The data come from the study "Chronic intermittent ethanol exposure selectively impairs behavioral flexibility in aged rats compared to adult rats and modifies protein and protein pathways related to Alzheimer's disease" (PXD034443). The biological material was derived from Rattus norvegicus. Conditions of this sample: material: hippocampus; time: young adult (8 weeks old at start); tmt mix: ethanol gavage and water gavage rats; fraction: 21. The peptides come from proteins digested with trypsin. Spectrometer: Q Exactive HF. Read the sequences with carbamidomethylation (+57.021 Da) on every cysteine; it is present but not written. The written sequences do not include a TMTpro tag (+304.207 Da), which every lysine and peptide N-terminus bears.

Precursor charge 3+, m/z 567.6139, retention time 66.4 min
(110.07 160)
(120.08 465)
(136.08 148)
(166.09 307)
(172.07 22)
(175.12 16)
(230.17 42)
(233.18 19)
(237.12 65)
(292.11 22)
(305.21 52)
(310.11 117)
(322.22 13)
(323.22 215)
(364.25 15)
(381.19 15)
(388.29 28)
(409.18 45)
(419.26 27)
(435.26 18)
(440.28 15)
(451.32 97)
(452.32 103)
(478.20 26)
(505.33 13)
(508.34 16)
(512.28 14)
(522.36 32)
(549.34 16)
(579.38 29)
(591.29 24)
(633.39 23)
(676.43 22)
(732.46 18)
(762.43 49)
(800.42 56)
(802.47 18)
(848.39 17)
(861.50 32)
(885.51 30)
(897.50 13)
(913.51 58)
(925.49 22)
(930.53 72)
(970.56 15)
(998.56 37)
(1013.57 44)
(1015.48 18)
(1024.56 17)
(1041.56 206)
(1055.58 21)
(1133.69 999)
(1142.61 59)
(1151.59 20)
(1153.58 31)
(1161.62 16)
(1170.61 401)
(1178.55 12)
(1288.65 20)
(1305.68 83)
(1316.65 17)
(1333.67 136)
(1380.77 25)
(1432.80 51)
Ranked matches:
#1 DGHVSLQEYMAF	99%
Chemical formula: C70[13C]7H114N16[15N]2O23S | Theoretical neutral mass: 1699.8200 Da | Precursor mass error: -0.1 ppm | Intensity explained: 48% | Neutral mass: 1699.820 Da | Specificity: one end was not made by the enzyme
Identified fragments:
| m/z | ion |
|---|---|
| 166.09 | y(1) |
| 237.12 | y(2) |
| 800.42 | b(5) |
| 913.51 | b(6) |
| 1041.56 | b(7) |
| 1170.61 | b(8) |
| 1333.67 | b(9) |
| 512.28 | b(7)-H2O++ |
| 1153.58 | b(8)-NH3 |
| 1316.65 | b(9)-NH3 |
| 885.51 | a(6) |
| 1013.57 | a(7) |
| 1142.61 | a(8) |
| 1305.68 | a(9) |
| 381.19 | int. GHVS |
| 110.07 | immonium H |
| 120.08 | immonium F |
| 136.08 | immonium Y |
| 305.21 | cleaved tag |